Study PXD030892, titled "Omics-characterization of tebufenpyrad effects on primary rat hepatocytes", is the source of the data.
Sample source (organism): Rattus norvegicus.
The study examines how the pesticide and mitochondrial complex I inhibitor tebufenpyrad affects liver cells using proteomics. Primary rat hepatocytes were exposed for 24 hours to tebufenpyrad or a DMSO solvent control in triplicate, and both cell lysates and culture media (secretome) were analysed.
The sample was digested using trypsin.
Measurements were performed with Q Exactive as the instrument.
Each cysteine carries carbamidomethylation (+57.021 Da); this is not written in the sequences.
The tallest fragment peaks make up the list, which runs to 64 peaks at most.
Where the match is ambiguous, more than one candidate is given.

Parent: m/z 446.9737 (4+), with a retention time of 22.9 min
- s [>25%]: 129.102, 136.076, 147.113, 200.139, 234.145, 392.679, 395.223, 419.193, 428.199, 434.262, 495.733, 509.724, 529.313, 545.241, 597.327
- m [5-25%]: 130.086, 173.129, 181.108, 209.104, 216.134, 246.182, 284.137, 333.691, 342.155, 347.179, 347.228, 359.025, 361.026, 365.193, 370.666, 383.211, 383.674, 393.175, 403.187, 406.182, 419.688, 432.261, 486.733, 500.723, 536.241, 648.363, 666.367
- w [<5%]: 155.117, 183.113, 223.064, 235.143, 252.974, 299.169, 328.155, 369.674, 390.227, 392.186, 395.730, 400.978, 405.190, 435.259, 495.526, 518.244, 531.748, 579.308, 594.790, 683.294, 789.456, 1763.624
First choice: HAEAHHTAYAVYSLSK (0.99)
Chemical formula: C80H117N23O24
Precursor error: +0.8 ppm
Explained intensity: 57%
Backbone bonds with an ion: 11 of 15
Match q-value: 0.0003
Observed mass: 1783.866 Da
Residues whose order the peaks leave open: H1-A2, E3-H6
Annotation: 129.102 is y1-H2O | 130.086 is y1-NH3 | 136.076 is Imm-Y | 147.113 is y1 | 181.108 is a2 | 209.104 is b2 | 216.134 is y2-H2O | 234.145 is y2 | 299.169 is y5++ | 342.155 is b6++ | 347.228 is y3 | 383.674 is b7-H2O++ | 392.679 is b7++ | 419.193 is b8-H2O++ | 428.199 is b8++ | 434.262 is y4 | 500.723 is b9-H2O++ | 509.724 is b9++ | 536.241 is b10-H2O++ | 545.241 is b10++ | 579.308 is y5-H2O | 594.790 is b11++ | 597.327 is y5 | 683.294 is b6